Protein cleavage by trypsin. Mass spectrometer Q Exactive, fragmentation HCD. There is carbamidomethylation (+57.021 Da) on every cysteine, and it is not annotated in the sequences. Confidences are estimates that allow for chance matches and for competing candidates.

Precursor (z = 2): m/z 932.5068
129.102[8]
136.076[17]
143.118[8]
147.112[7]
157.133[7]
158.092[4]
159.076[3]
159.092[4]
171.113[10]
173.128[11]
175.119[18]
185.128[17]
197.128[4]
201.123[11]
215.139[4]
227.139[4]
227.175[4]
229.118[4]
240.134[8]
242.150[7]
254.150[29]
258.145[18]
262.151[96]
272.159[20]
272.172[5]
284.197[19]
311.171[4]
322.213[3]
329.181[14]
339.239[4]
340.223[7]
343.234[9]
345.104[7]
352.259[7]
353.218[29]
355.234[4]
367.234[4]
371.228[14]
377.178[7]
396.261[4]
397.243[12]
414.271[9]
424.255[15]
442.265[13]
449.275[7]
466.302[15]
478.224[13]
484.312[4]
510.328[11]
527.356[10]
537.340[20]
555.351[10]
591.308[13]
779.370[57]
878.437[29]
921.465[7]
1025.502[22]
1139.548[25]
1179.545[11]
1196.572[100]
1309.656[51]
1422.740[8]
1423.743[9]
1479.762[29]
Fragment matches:
175.12	y1+ +R
262.15	y2+ +S
377.18	y3+ +D
478.22	y4+ +T
591.31	y5+ +L
779.37	y7+ +GM
878.44	y8+ +V
1025.50	y9+ +F
1139.55	y10+ +N
1196.57	y11+ +G
1309.66	y12+ +L
1422.74	y13+ +L
1479.76	y14+ +G
185.13	b2+ +LA
272.16	b3+ +S
442.27	b5+ +LG
555.35	b6+ +L
158.09	y1-NH3+
1179.55	y11-NH3+
254.15	b3-H2O+
367.23	b4-H2O+
424.26	b5-H2O+
537.34	b6-H2O+
157.13	a2+
414.27	a5+
527.36	a6+
143.12	int. LG-CO
159.08	int. AS
171.11	int. LG
173.13	int. SL-CO
197.13	int. LT-H2O
201.12	int. SL
215.14	int. LT
227.18	int. LL
240.13	int. SLG-H2O
258.15	int. SLG
284.20	int. LGL
329.18	int. ASLG
371.23	int. SLGL
1423.74	y13+ isotope
Suggested sequence: LASLGLLGNFVGMLTDSR
Assignment confidence: 99%
Precursor error: +3.6 ppm; Backbone bonds with an ion: 15 of 17; Protein: Uronate isomerase (uxaC, A0A9E1GMP2); Protein positions: 407-424; Neutral mass: 1862.999 Da; Order not shown by the fragments: L1-A2, G12-M13